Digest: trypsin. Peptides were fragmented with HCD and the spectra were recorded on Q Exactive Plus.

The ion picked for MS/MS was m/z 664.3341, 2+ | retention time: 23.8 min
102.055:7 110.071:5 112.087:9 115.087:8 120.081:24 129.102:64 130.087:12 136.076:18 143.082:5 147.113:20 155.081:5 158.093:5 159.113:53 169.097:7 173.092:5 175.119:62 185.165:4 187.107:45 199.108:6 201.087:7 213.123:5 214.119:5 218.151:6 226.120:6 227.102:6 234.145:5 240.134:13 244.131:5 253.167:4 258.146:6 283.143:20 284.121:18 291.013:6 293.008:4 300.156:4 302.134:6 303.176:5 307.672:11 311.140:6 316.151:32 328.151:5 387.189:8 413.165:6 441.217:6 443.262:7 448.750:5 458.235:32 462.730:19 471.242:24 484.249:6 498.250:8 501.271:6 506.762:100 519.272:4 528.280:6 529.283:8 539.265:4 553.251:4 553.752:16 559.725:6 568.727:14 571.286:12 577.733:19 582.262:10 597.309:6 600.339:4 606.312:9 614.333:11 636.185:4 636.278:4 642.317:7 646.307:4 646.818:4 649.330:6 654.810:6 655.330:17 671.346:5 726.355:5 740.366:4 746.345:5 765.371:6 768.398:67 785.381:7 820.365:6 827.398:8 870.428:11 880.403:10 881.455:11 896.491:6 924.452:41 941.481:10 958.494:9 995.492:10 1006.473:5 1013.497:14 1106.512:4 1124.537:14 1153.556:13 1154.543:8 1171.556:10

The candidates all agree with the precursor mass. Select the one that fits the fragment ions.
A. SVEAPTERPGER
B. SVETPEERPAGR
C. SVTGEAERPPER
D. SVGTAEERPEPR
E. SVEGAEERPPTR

Answer: A
Tally of matched b and y ions: 13 for A, 7 for B, 4 for C, 5 for D and 6 for E.

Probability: 99%
Fragment assignments:
E immonium: 102.055
R-17 immonium: 112.087
int PG: 155.081
y1-17: 158.093
a2: 159.113
b2-18: 169.097
int EA-28: 173.092
y1: 175.119
b2: 187.107
int PT: 199.108
int EA: 201.087
int PGE: 284.121
int VEA: 300.156
b3: 316.151
int PTE: 328.151
b4: 387.189
y4-17: 441.217
y4: 458.235
y8-17^2+: 462.730
y8^2+: 471.242
b5: 484.249
y9-17^2+: 498.250
y9^2+: 506.762
y10^2+: 571.286
y5-17: 597.309
y5: 614.333
parent-18^2+: 655.330
y6-17: 726.355
y7-17: 827.398
b8: 870.428
y8-17: 924.452
y8: 941.481
y9-17: 995.492
y10-17: 1124.537
b11: 1153.556